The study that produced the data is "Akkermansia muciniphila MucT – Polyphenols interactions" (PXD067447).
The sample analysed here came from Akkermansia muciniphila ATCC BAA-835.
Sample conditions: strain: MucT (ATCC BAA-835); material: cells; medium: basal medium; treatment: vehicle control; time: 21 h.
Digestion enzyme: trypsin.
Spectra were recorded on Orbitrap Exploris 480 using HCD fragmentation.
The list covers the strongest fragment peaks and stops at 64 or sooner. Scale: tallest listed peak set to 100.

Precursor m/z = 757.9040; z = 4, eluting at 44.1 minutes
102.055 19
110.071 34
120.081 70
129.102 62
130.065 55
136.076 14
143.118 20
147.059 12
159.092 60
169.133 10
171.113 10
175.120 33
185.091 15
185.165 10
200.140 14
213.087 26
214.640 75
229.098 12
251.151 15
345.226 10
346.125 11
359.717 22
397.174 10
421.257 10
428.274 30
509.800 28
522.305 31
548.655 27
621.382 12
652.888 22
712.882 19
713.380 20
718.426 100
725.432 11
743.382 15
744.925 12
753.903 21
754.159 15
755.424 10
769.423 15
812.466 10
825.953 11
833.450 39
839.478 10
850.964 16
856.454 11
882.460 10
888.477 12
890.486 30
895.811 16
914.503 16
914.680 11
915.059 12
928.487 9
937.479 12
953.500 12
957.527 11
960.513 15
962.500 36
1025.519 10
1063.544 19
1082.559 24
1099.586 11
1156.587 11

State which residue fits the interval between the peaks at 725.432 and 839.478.
Peak-to-peak difference 114.046; matches asparagine (N), residue mass 114.043.

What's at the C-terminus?
Arginine [R].

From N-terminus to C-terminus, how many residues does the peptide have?
Length: 25 residues.

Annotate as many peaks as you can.
175.120 y1 | 421.257 y3 | 522.305 y4 | 718.426 y6 | 359.717 y6++ | 833.450 y7 | 962.500 y8 | 1063.544 y9 | 725.432 b6 | 839.478 b7 | 1082.559 b9 | 712.882 b12++ | 769.423 b13++ | 890.486 b15++ | 200.140 a2 | 185.091 internal DP-CO | 213.087 internal DP | 346.125 internal TED | 102.055 imm(E) | 120.081 imm(F) | 159.092 imm(W) | 713.380 b12++ isotope

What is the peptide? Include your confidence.
NIVRELNNEKVDILEWTEDPVTFVR
Probability: 0.99
Close rivals: none

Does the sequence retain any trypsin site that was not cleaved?
2 in total, after R4 and K10.

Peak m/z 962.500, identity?
That's y8 at m/z 962.500, in other words the last 8 residues (EDPVTFVR), charge 1+.

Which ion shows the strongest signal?
m/z 718.426 represents y6, namely the last 6 residues (PVTFVR), charge 1+.

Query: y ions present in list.
y1, y3, y4, y6, y7, y8 and y9.